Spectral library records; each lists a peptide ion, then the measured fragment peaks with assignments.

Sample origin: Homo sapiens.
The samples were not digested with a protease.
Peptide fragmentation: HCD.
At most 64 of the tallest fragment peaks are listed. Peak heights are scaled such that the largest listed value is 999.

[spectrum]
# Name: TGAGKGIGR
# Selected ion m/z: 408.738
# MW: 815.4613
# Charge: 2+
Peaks
Masse 110.071, Int. 47
Masse 120.081, Int. 71
Masse 129.066, Int. 39 (int GA)
Masse 129.102, Int. 638
Masse 131.082, Int. 131 (a2)
Masse 159.062, Int. 36
Masse 159.076, Int. 525 (b2)
Masse 175.118, Int. 126 (y1)
Masse 177.185, Int. 28
Masse 177.202, Int. 30
Masse 178.251, Int. 53
Masse 178.270, Int. 113
Masse 182.440, Int. 30
Masse 185.092, Int. 28
Masse 186.124, Int. 268 (int GK)
Masse 189.088, Int. 30
Masse 212.103, Int. 51 (b3-H2O)
Masse 215.113, Int. 54 (y2-NH3)
Masse 220.135, Int. 27
Masse 220.553, Int. 28
Masse 226.156, Int. 49
Masse 229.002, Int. 32
Masse 230.114, Int. 135 (b3)
Masse 232.141, Int. 74 (y2)
Masse 238.143, Int. 39
Masse 243.111, Int. 27
Masse 247.013, Int. 29
Masse 257.162, Int. 32 (y5-NH3++)
Masse 265.308, Int. 33
Masse 265.674, Int. 91 (y5++)
Masse 269.125, Int. 40 (b4-H2O)
Masse 271.027, Int. 77
Masse 279.171, Int. 32
Masse 287.133, Int. 57 (b4)
Masse 294.185, Int. 282 (y6++)
Masse 305.187, Int. 40
Masse 323.199, Int. 141
Masse 329.704, Int. 370 (y7++)
Masse 337.855, Int. 30
Masse 340.697, Int. 49
Masse 345.224, Int. 92 (y3)
Masse 358.214, Int. 534 (y8++)
Masse 364.223, Int. 56
Masse 367.208, Int. 35
Masse 375.955, Int. 32
Masse 385.217, Int. 39 (y4-NH3)
Masse 386.725, Int. 61
Masse 390.243, Int. 53
Masse 399.733, Int. 140 (parent-H2O++)
Masse 402.247, Int. 999 (y4)
Masse 414.236, Int. 42
Masse 415.228, Int. 50 (b5)
Masse 431.268, Int. 31
Masse 446.815, Int. 28
Masse 449.250, Int. 47
Masse 460.427, Int. 30
Masse 527.327, Int. 34
Masse 530.342, Int. 235 (y5)
Masse 573.102, Int. 29
Masse 587.363, Int. 692 (y6)
Masse 641.375, Int. 32 (y7-NH3)
Masse 658.402, Int. 324 (y7)
Masse 698.404, Int. 35
Masse 715.423, Int. 172 (y8)
Posterior probability: 99%